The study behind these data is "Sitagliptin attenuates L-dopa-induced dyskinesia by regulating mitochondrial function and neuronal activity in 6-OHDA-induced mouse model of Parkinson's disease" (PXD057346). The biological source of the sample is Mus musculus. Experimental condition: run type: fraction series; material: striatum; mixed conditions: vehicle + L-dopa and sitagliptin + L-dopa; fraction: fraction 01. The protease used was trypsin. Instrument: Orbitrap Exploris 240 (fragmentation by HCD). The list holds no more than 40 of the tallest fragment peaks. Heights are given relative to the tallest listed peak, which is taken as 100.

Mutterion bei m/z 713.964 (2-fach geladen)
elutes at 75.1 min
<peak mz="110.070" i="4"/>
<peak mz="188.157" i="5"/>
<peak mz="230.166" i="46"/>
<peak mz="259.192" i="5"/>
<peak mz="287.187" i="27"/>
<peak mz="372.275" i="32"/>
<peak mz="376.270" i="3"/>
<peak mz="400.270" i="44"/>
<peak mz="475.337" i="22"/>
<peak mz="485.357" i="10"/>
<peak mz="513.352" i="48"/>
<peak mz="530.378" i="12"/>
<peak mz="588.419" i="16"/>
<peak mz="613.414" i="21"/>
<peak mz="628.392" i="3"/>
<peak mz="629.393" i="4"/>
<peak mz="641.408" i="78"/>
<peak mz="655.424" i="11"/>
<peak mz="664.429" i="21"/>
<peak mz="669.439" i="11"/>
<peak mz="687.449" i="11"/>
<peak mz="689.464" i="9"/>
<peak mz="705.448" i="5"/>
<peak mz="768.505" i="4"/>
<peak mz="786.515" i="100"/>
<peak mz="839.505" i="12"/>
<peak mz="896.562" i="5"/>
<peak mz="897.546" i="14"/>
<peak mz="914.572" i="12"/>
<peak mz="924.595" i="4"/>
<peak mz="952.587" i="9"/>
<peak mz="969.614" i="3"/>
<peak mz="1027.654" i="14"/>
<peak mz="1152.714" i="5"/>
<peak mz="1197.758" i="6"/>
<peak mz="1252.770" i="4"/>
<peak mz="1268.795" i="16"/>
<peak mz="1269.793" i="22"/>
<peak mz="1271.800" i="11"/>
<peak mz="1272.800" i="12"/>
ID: [TMT6plex]-GILQPTLK[TMT6plex]V
Posterior probability: 99%
Monoisotopic mass: 1425.9325 Da; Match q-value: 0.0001; Protein match: Phosphatidate cytidylyltransferase 1 (Cds1, P98191); Protein positions: 453-461; Species: Mus musculus; Stretches of unproven order: none
Ions assigned: y2 475.337, y3 588.419, y4 689.464, y5 786.515, y6 914.572, y7 1027.654, b1 287.187, b2 400.270, b3 513.352, b4 641.408, b6 839.505, b7 952.587, b8²⁺ 655.424, y5-H2O 768.505, y6-H2O 896.562, y6-NH3 897.546, a1 259.192, a2 372.275, a3 485.357, a4 613.414, a7 924.595, p-NH3²⁺ 705.448, internal PTLK[TMT6plex] 669.439, intact tag 230.166